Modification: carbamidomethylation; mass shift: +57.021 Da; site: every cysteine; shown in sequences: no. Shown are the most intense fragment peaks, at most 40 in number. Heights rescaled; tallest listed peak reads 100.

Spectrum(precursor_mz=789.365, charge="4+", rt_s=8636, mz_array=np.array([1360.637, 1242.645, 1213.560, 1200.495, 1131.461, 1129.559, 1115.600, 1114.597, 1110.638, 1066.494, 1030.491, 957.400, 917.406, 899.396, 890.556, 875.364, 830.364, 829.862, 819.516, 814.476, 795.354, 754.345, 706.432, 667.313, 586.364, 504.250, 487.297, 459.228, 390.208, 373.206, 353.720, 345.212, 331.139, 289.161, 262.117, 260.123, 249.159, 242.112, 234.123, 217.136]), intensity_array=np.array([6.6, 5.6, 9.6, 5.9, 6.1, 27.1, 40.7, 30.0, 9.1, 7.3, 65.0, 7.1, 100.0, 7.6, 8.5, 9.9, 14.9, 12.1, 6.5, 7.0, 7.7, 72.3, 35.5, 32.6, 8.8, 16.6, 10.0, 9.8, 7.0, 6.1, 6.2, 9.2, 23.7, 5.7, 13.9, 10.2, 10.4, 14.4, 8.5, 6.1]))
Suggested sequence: VLMDPSTHGQFFGGDCYLVLYSYNTGGR
Confidence: 99%
Modifications: only the fixed ones
Theoretical neutral mass: 3153.4324 Da
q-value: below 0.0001
Assigned peaks:
  262.117 int. FGG
  289.161 y_3
  390.208 y_4
  459.228 b_4
  504.250 y_5
  667.313 y_6
  754.345 y_7
  795.354 b_15 2+
  875.364 b_16 2+
  917.406 y_8
  1030.491 y_9
  1066.494 b_10
  1129.559 y_10
  1213.560 b_11
  1242.645 y_11
  1360.637 b_12
Apparently also in the isolation window: TTGIVLDSGDGVSHTVPIYEGYALPHAILR, charge 4, m/z 788.67; its peaks: b_3 260.123, b_4 373.206, y_6 706.432, y_7 819.516, y_8 890.556, y_10 1110.638

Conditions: Derived from Sparus aurata. Peptides were produced with trypsin as the protease. Tandem mass spectra were obtained on Q Exactive.